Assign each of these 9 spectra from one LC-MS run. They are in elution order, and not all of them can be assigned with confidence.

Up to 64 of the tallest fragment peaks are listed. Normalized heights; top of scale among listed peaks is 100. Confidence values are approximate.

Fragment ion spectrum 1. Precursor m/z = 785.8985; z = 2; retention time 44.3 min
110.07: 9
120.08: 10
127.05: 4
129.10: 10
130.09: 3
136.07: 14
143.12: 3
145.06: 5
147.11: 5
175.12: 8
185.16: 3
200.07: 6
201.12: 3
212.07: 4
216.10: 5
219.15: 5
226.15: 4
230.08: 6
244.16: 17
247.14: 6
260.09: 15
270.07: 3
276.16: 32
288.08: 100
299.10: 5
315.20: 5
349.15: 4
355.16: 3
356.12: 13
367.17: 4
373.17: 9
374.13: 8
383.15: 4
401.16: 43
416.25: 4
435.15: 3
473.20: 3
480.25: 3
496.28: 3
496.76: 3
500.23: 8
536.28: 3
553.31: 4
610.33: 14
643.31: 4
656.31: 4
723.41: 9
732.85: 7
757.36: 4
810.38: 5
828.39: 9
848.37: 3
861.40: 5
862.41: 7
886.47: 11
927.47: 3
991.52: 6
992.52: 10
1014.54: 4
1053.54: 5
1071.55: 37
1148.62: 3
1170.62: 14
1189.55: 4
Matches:
1. (cam)-DDLVGQYIGHTAPK | 35%
2. DD(cam)LVGQYIGHTAPK | 20%
3. D(cam)DLVGQYIGHTAPK | 20%
Assigned peaks under the best match:
110.07: 9 imm. H
120.08: 10 ?
127.05: 4 ?
129.10: 10 y(1)-H2O
130.09: 3 y(1)-NH3
136.07: 14 imm. Y
143.12: 3 ?
145.06: 5 a(1)
147.11: 5 y(1)
175.12: 8 ?
185.16: 3 ?
200.07: 6 ?
201.12: 3 ?
212.07: 4 ?
216.10: 5 ?
219.15: 5 ?
226.15: 4 y(2)-H2O
230.08: 6 ?
244.16: 17 y(2)
247.14: 6 ?
260.09: 15 a(2)
270.07: 3 b(2)-H2O
276.16: 32 ?
288.08: 100 b(2)
299.10: 5 ?
315.20: 5 y(3)
349.15: 4 ?
355.16: 3 ?
356.12: 13 ?
367.17: 4 internal-GHTA
373.17: 9 a(3)
374.13: 8 ?
383.15: 4 b(3)-H2O
401.16: 43 b(3)
416.25: 4 y(4)
435.15: 3 ?
473.20: 3 ?
480.25: 3 ?
496.28: 3 ?
496.76: 3 ?
500.23: 8 b(4)
536.28: 3 y(10)++
553.31: 4 y(5)
610.33: 14 y(6)
643.31: 4 ?
656.31: 4 ?
723.41: 9 y(7)
732.85: 7 ?
757.36: 4 ?
810.38: 5 ?
828.39: 9 ?
848.37: 3 b(7)
861.40: 5 ?
862.41: 7 ?
886.47: 11 y(8)
927.47: 3 ?
991.52: 6 ?
992.52: 10 ?
1014.54: 4 y(9)
1053.54: 5 y(10)-H2O
1071.55: 37 y(10)
1148.62: 3 ?
1170.62: 14 y(11)
1189.55: 4 ?

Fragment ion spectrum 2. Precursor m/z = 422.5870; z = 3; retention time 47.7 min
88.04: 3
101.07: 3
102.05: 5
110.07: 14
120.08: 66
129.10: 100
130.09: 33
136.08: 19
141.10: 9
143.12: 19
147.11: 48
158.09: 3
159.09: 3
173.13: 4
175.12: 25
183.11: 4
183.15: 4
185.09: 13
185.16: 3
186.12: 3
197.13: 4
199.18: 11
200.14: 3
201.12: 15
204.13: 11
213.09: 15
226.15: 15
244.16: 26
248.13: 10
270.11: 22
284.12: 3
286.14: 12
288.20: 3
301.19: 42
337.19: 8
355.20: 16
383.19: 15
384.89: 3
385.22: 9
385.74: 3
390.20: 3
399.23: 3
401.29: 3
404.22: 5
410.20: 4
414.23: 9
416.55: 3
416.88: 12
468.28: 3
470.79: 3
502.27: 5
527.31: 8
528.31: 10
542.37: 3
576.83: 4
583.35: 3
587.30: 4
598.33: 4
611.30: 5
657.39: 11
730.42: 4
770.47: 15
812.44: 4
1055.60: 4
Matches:
1. LPDGLLDK(cam)LPK | 55%
2. LPDGLLD(cam)KLPK | 20%
Assigned peaks under the best match:
88.04: 3 imm. D
101.07: 3 ?
102.05: 5 ?
110.07: 14 ?
120.08: 66 ?
129.10: 100 y(1)-H2O
130.09: 33 y(1)-NH3
136.08: 19 ?
141.10: 9 ?
143.12: 19 ?
147.11: 48 y(1)
158.09: 3 ?
159.09: 3 ?
173.13: 4 ?
175.12: 25 ?
183.11: 4 ?
183.15: 4 a(2)
185.09: 13 ?
185.16: 3 ?
186.12: 3 ?
197.13: 4 ?
199.18: 11 ?
200.14: 3 ?
201.12: 15 ?
204.13: 11 ?
213.09: 15 ?
226.15: 15 y(2)-H2O
244.16: 26 y(2)
248.13: 10 ?
270.11: 22 internal-PDG
284.12: 3 ?
286.14: 12 internal-DGL
288.20: 3 ?
301.19: 42 ?
337.19: 8 ?
355.20: 16 a(4)
383.19: 15 b(4)
384.89: 3 y(10)+++
385.22: 9 ?
385.74: 3 y(6)++
390.20: 3 ?
399.23: 3 ?
401.29: 3 ?
404.22: 5 ?
410.20: 4 ?
414.23: 9 internal-LDK(cam)
416.55: 3 ?
416.88: 12 ?
468.28: 3 ?
470.79: 3 y(8)++
502.27: 5 ?
527.31: 8 internal-LLDK(cam)
528.31: 10 y(9)++
542.37: 3 y(4)
576.83: 4 y(10)++
583.35: 3 ?
587.30: 4 ?
598.33: 4 ?
611.30: 5 internal-PDGLLD
657.39: 11 y(5)
730.42: 4 ?
770.47: 15 y(6)
812.44: 4 ?
1055.60: 4 y(9)

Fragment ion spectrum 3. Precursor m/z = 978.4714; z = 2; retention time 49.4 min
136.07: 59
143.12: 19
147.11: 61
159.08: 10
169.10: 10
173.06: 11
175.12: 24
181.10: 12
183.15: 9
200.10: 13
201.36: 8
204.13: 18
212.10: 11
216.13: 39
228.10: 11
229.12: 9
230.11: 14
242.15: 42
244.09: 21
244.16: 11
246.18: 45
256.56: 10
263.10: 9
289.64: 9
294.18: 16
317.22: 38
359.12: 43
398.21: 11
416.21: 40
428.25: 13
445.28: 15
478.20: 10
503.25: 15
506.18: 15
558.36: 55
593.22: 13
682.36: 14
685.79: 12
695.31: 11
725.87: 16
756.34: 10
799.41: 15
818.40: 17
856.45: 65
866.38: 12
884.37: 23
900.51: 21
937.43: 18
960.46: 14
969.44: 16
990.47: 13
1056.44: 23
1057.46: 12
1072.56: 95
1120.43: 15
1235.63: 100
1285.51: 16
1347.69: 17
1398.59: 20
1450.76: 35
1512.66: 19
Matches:
1. GDADFSKYGDD(cam)GILQAVK | 70%
Assigned peaks:
136.07: 59 imm. Y
143.12: 19 ?
147.11: 61 y(1)
159.08: 10 ?
169.10: 10 ?
173.06: 11 b(2)
175.12: 24 ?
181.10: 12 ?
183.15: 9 ?
200.10: 13 internal-QA
201.36: 8 ?
204.13: 18 ?
212.10: 11 ?
216.13: 39 internal-SK
228.10: 11 ?
229.12: 9 ?
230.11: 14 ?
242.15: 42 internal-LQ
244.09: 21 b(3)
244.16: 11 ?
246.18: 45 y(2)
256.56: 10 ?
263.10: 9 internal-DF
289.64: 9 ?
294.18: 16 ?
317.22: 38 y(3)
359.12: 43 b(4)
398.21: 11 ?
416.21: 40 ?
428.25: 13 y(4)-NH3
445.28: 15 y(4)
478.20: 10 ?
503.25: 15 ?
506.18: 15 b(5)
558.36: 55 y(5)
593.22: 13 b(6)
682.36: 14 y(12)++
685.79: 12 ?
695.31: 11 ?
725.87: 16 y(13)++
756.34: 10 b(14)++
799.41: 15 y(14)++
818.40: 17 ?
856.45: 65 ?
866.38: 12 b(8)-H2O
884.37: 23 b(8)
900.51: 21 y(8)
937.43: 18 ?
960.46: 14 ?
969.44: 16 ?
990.47: 13 ?
1056.44: 23 b(10)
1057.46: 12 ?
1072.56: 95 y(10)
1120.43: 15 ?
1235.63: 100 y(11)
1285.51: 16 b(12)
1347.69: 17 ?
1398.59: 20 b(13)
1450.76: 35 y(13)
1512.66: 19 ?

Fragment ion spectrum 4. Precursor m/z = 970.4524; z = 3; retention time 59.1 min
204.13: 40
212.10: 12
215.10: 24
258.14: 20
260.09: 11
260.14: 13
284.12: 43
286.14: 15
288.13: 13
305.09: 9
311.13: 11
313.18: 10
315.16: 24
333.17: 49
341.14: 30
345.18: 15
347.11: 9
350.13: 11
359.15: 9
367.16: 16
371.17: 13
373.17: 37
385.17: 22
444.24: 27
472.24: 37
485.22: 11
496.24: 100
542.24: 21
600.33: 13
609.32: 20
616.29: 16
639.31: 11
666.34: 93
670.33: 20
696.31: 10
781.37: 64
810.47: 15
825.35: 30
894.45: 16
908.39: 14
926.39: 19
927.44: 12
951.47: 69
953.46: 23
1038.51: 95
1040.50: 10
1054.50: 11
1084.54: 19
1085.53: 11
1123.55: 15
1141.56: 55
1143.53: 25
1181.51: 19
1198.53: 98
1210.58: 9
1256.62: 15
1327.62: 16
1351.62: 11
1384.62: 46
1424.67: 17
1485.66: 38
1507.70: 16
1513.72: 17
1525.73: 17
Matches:
1. VDSGLKPLC(cam)GGGPGETWC(cam)SGLDGLYE(cam)K | 55%
2. VDSGLKPLC(cam)GGGPGETWC(cam)SGLDGLYEK(cam) | 15%
Assigned peaks under the best match:
204.13: 40 ?
212.10: 12 internal-GGP
215.10: 24 b(2)
258.14: 20 internal-SGL
260.09: 11 internal-DSG
260.14: 13 internal-TW-CO
284.12: 43 b(3)-H2O
286.14: 15 internal-GLD
288.13: 13 internal-TW
305.09: 9 internal-C(cam)SG
311.13: 11 ?
313.18: 10 ?
315.16: 24 y(2)-H2O
333.17: 49 y(2)
341.14: 30 b(4)-H2O
345.18: 15 ?
347.11: 9 internal-WC(cam)
350.13: 11 internal-YE(cam)
359.15: 9 b(4)
367.16: 16 ?
371.17: 13 internal-PLC(cam)
373.17: 37 internal-DSGL
385.17: 22 internal-PGET
444.24: 27 a(5)
472.24: 37 b(5)
485.22: 11 internal-PLC(cam)GG
496.24: 100 y(3)
542.24: 21 internal-PLC(cam)GGG
600.33: 13 b(6)
609.32: 20 y(4)
616.29: 16 ?
639.31: 11 b(14)-H2O++
666.34: 93 y(5)
670.33: 20 ?
696.31: 10 ?
781.37: 64 y(6)
810.47: 15 b(8)
825.35: 30 ?
894.45: 16 y(7)
908.39: 14 ?
926.39: 19 ?
927.44: 12 ?
951.47: 69 y(8)
953.46: 23 ?
1038.51: 95 y(9)
1040.50: 10 ?
1054.50: 11 ?
1084.54: 19 b(11)
1085.53: 11 ?
1123.55: 15 b(12)-H2O
1141.56: 55 b(12)
1143.53: 25 ?
1181.51: 19 y(10)-NH3
1198.53: 98 y(10)
1210.58: 9 ?
1256.62: 15 ?
1327.62: 16 ?
1351.62: 11 ?
1384.62: 46 y(11)
1424.67: 17 b(15)
1485.66: 38 y(12)
1507.70: 16 b(16)-H2O
1513.72: 17 ?
1525.73: 17 b(16)

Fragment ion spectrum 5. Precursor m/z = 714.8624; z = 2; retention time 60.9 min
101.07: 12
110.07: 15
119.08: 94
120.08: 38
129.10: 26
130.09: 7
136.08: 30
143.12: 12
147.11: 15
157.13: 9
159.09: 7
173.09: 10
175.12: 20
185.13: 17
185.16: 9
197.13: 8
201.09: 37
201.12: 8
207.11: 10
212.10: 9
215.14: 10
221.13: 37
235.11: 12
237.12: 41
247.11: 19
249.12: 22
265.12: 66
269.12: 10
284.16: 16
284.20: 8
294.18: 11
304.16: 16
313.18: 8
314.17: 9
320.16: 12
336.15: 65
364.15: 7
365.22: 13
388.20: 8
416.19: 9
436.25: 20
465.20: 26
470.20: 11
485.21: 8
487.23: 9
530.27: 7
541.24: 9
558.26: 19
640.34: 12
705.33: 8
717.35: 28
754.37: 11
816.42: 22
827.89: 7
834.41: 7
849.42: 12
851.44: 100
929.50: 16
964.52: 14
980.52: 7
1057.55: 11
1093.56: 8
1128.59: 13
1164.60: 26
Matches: no confident match

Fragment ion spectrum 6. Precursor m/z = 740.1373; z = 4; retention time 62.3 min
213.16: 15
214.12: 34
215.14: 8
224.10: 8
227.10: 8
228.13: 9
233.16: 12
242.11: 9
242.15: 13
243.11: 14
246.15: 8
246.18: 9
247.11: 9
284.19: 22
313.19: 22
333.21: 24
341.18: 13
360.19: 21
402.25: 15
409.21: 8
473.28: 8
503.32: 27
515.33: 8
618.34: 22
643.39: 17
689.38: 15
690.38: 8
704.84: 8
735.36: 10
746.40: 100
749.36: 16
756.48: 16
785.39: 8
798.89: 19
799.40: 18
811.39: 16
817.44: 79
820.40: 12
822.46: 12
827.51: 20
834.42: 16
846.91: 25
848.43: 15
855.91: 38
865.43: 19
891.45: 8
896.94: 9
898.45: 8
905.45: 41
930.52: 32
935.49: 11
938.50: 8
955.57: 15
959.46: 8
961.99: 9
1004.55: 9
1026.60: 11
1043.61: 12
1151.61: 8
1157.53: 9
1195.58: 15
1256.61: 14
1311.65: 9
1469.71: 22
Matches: no confident match

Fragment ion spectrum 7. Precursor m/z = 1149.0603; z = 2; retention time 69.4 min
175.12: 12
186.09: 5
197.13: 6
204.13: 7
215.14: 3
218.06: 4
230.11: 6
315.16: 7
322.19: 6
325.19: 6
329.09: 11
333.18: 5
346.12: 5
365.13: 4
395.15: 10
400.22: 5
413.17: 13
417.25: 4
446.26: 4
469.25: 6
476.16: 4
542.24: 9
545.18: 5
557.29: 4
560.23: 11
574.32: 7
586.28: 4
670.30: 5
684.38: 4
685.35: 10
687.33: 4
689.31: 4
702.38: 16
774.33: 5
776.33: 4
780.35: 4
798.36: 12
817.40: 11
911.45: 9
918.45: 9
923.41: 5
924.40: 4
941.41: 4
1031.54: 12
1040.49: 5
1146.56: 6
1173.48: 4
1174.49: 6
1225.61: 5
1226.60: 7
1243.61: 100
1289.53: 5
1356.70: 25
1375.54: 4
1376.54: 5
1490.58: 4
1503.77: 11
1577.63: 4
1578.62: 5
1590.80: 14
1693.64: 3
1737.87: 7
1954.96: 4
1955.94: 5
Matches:
1. LTQGC(cam)FSFLPDLTDQQIE(cam)K | 55%
2. LTQGC(cam)FSFLPDLTDQQIEK(cam) | 20%
Assigned peaks under the best match:
175.12: 12 ?
186.09: 5 internal-QG
197.13: 6 b(2)-H2O
204.13: 7 ?
215.14: 3 b(2)
218.06: 4 internal-GC(cam)
230.11: 6 internal-TQ
315.16: 7 y(2)-H2O
322.19: 6 ?
325.19: 6 b(3)-H2O
329.09: 11 ?
333.18: 5 y(2)
346.12: 5 internal-QGC(cam)
365.13: 4 internal-GC(cam)F
395.15: 10 ?
400.22: 5 b(4)
413.17: 13 ?
417.25: 4 ?
446.26: 4 y(3)
469.25: 6 ?
476.16: 4 ?
542.24: 9 b(5)-H2O
545.18: 5 ?
557.29: 4 y(4)-NH3
560.23: 11 ?
574.32: 7 y(4)
586.28: 4 ?
670.30: 5 internal-PDLTDQ
684.38: 4 y(5)-H2O
685.35: 10 y(5)-NH3
687.33: 4 ?
689.31: 4 b(6)-H2O
702.38: 16 y(5)
774.33: 5 ?
776.33: 4 b(7)-H2O
780.35: 4 ?
798.36: 12 ?
817.40: 11 y(6)
911.45: 9 ?
918.45: 9 y(7)
923.41: 5 b(8)-H2O
924.40: 4 b(8)-NH3
941.41: 4 b(8)
1031.54: 12 y(8)
1040.49: 5 ?
1146.56: 6 y(9)
1173.48: 4 ?
1174.49: 6 ?
1225.61: 5 y(10)-H2O
1226.60: 7 y(10)-NH3
1243.61: 100 y(10)
1289.53: 5 ?
1356.70: 25 y(11)
1375.54: 4 ?
1376.54: 5 ?
1490.58: 4 ?
1503.77: 11 y(12)
1577.63: 4 ?
1578.62: 5 ?
1590.80: 14 y(13)
1693.64: 3 ?
1737.87: 7 y(14)
1954.96: 4 ?
1955.94: 5 ?

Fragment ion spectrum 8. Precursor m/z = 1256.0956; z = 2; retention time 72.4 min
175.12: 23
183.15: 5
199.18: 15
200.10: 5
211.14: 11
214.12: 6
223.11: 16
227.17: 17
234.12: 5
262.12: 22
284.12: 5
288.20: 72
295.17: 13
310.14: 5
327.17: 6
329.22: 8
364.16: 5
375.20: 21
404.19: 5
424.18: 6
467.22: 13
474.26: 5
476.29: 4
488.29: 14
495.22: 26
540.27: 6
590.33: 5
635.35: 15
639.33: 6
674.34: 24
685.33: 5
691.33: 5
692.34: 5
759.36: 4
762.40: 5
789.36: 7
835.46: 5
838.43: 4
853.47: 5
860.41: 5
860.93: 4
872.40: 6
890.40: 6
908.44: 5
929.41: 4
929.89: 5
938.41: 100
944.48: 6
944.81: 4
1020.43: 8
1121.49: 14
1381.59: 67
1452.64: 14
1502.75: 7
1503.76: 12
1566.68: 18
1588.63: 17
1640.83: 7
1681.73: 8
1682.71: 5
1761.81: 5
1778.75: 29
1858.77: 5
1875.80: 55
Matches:
1. LLFNFPPDNAPYTC(cam)ADAEADIR as its M+1 isotope | 90%
Molecular formula: C112H164N28O36S; Intensity explained: 71%; Source protein: Peptidase C-terminal archaeal/bacterial domain-containing protein (PTTT1_LOCUS22653, A0A8J9T5K1); Stretches of unproven order: F3-N4, P7-D8, P11-Y12, A17-E18, A19-D20
Assigned peaks:
175.12: 23 y(1)
183.15: 5 ?
199.18: 15 a(2)
200.10: 5 ?
211.14: 11 ?
214.12: 6 ?
223.11: 16 ?
227.17: 17 b(2)
234.12: 5 internal-FN-CO
262.12: 22 internal-FN
284.12: 5 ?
288.20: 72 y(2)
295.17: 13 ?
310.14: 5 internal-PPD
327.17: 6 ?
329.22: 8 ?
364.16: 5 ?
375.20: 21 internal-LFN
404.19: 5 ?
424.18: 6 internal-PPDN
467.22: 13 ?
474.26: 5 y(4)
476.29: 4 ?
488.29: 14 b(4)
495.22: 26 internal-PPDNA
540.27: 6 ?
590.33: 5 ?
635.35: 15 b(5)
639.33: 6 ?
674.34: 24 y(6)
685.33: 5 ?
691.33: 5 ?
692.34: 5 ?
759.36: 4 ?
762.40: 5 ?
789.36: 7 y(7)
835.46: 5 ?
838.43: 4 ?
853.47: 5 ?
860.41: 5 y(8)
860.93: 4 ?
872.40: 6 ?
890.40: 6 ?
908.44: 5 ?
929.41: 4 y(17)-H2O++
929.89: 5 y(17)-NH3++
938.41: 100 y(17)++
944.48: 6 b(8)
944.81: 4 ?
1020.43: 8 y(9)
1121.49: 14 y(10)
1381.59: 67 y(12)
1452.64: 14 y(13)
1502.75: 7 ?
1503.76: 12 ?
1566.68: 18 y(14)
1588.63: 17 ?
1640.83: 7 ?
1681.73: 8 ?
1682.71: 5 ?
1761.81: 5 ?
1778.75: 29 y(16)
1858.77: 5 y(17)-NH3
1875.80: 55 y(17)

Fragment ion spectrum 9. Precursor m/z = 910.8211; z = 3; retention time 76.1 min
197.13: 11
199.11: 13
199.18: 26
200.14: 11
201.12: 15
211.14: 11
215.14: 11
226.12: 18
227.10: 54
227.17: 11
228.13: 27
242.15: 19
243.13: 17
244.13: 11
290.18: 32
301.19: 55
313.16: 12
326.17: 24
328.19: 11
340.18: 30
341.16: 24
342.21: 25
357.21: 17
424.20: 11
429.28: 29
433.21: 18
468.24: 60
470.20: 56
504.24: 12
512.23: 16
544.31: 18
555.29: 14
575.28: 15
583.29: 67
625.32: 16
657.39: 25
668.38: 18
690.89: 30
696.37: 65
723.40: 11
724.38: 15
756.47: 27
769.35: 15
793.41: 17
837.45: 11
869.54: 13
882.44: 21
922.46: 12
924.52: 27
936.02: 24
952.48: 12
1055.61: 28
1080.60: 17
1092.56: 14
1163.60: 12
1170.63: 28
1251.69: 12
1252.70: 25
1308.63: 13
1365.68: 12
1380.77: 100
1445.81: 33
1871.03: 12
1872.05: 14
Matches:
1. GEPGWELIPELQPLDGEIVIDKPGK as its M+1 isotope | 90%
Molecular formula: C125H197N29O39; Intensity explained: 54%; Source protein: Isochorismatase-like domain-containing protein (PTTT1_LOCUS46087, A0A8J9TCG9); Stretches of unproven order: G1-L7, P9-Q12, P13-L14, G16-E17, P23-K25
Assigned peaks:
197.13: 11 ?
199.11: 13 ?
199.18: 26 ?
200.14: 11 ?
201.12: 15 ?
211.14: 11 ?
215.14: 11 ?
226.12: 18 ?
227.10: 54 ?
227.17: 11 ?
228.13: 27 ?
242.15: 19 ?
243.13: 17 ?
244.13: 11 ?
290.18: 32 ?
301.19: 55 y(3)
313.16: 12 ?
326.17: 24 internal-PLD
328.19: 11 internal-VID
340.18: 30 internal-IPE
341.16: 24 internal-PGW
342.21: 25 ?
357.21: 17 internal-IDK
424.20: 11 ?
429.28: 29 y(4)
433.21: 18 ?
468.24: 60 internal-PELQ
470.20: 56 internal-EPGW
504.24: 12 ?
512.23: 16 internal-PLDGE
544.31: 18 y(5)
555.29: 14 ?
575.28: 15 ?
583.29: 67 internal-PGWEL
625.32: 16 internal-PLDGEI
657.39: 25 y(6)
668.38: 18 ?
690.89: 30 y(13)++
696.37: 65 internal-PGWELI
723.40: 11 ?
724.38: 15 ?
756.47: 27 y(7)
769.35: 15 b(7)
793.41: 17 ?
837.45: 11 ?
869.54: 13 y(8)
882.44: 21 b(8)
922.46: 12 ?
924.52: 27 y(17)++
936.02: 24 ?
952.48: 12 ?
1055.61: 28 y(10)
1080.60: 17 ?
1092.56: 14 ?
1163.60: 12 ?
1170.63: 28 y(11)
1251.69: 12 ?
1252.70: 25 ?
1308.63: 13 ?
1365.68: 12 ?
1380.77: 100 y(13)
1445.81: 33 ?
1871.03: 12 ?
1872.05: 14 ?

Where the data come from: The sample was taken from Phaeodactylum tricornutum. Conditions of this sample: material: cells. Peptides were produced with trypsin as the protease. Note that the instrument was Q Exactive Plus.